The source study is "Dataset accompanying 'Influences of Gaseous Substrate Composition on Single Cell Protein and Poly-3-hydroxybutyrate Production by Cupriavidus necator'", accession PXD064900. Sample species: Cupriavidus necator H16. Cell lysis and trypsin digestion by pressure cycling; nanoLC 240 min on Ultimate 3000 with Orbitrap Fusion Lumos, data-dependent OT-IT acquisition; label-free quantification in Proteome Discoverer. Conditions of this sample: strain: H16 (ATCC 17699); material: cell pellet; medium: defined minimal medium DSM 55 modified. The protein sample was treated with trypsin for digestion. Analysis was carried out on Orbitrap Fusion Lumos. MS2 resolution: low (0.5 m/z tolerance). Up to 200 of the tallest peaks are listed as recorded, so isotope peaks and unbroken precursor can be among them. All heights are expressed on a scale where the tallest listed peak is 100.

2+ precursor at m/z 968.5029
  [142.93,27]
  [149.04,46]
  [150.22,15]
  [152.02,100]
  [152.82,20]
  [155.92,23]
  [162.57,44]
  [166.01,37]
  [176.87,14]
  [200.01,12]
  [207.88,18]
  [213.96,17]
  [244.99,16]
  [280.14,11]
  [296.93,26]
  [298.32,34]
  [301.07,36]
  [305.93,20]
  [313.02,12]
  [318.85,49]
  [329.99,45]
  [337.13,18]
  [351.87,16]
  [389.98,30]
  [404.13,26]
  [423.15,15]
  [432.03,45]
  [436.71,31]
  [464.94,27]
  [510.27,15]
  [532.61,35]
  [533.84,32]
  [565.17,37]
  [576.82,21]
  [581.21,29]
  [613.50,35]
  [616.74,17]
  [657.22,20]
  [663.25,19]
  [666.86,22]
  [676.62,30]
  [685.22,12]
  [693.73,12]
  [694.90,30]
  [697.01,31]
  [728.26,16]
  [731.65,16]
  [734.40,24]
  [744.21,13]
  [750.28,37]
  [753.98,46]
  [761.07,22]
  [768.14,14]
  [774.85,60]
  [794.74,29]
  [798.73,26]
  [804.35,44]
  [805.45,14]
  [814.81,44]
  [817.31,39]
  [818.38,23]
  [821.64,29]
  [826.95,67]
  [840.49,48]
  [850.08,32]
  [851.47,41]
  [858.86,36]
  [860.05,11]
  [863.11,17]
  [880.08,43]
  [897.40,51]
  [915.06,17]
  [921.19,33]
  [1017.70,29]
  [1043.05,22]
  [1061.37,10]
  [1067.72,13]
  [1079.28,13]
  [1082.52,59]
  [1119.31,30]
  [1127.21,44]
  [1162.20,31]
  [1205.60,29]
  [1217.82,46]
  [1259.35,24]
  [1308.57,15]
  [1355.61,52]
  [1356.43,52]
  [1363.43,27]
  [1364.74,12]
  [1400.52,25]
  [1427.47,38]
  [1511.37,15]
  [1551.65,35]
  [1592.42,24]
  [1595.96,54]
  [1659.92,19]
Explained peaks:
m/z 728.26: y6
m/z 1355.61: y13
m/z 897.40: y18^2
m/z 142.93: b2 +AA
m/z 213.96: b3 +A
m/z 510.27: b6 +QPA
m/z 581.21: b7 +A
m/z 613.50: y5-H2O
m/z 1356.43: y13 isotope
Possible identities:
1) AAAQPAAPTAAGTEPVPM[Oxidation]LR, 0.90
Mods: oxidation on M18
Theoretical neutral mass: 1934.9884 Da
Intensity explained: 10%
Backbone bonds with an ion: 5 of 19
Protein: Protein-glutamate methylesterase/protein-glutamine glutaminase (cheB, Q0K4N0)
Residues: 139-158